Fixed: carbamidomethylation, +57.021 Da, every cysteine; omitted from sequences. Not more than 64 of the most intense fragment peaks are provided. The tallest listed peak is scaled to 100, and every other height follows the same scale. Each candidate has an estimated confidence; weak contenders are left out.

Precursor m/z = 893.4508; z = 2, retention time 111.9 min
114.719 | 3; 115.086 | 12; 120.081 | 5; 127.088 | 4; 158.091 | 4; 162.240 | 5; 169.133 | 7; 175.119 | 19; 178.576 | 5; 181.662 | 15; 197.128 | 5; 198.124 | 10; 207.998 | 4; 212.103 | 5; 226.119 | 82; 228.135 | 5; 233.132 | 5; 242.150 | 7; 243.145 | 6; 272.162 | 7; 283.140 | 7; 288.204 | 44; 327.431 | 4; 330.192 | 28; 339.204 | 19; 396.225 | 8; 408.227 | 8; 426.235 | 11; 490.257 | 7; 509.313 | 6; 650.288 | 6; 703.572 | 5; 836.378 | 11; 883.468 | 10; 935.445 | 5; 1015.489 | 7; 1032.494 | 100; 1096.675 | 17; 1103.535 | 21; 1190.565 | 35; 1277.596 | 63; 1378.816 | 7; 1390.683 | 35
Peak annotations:
- 175.119: y1+
- 288.204: y2+
- 490.257: y4+
- 650.288: y5+
- 836.378: y6+
- 935.445: y7+
- 1032.494: y8+
- 1103.535: y9+
- 1190.565: y10+
- 1277.596: y11+
- 1390.683: y12+
- 396.225: b4+
- 509.313: b5+
- 158.091: y1-NH3+
- 169.133: PV-CO internal
- 197.128: PV internal
- 198.124: PQ-CO internal
- 226.119: PQ internal
- 242.150: QL internal
- 339.204: LPQ internal
- 426.235: PQLS internal
First choice: GLPQLSSAPVWCSDIR
Estimated probability: 99%
Chemical formula: C78H124N22O24S
Monoisotopic mass: 1784.8880 Da
Precursor mass error: -0.5 ppm
Share of listed intensity explained: 74%
Bonds covered: 11 of 15
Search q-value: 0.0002
Neutral mass: 1784.887 Da

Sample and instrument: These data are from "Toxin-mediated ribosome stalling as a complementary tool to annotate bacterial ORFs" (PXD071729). The origin of the sample is Mycobacterium tuberculosis H37Rv. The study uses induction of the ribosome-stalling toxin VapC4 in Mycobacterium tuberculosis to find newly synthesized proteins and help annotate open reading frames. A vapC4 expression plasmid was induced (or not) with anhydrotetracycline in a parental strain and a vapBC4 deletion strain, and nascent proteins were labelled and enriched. The protein sample was treated with trypsin for digestion. The instrument was Orbitrap Eclipse.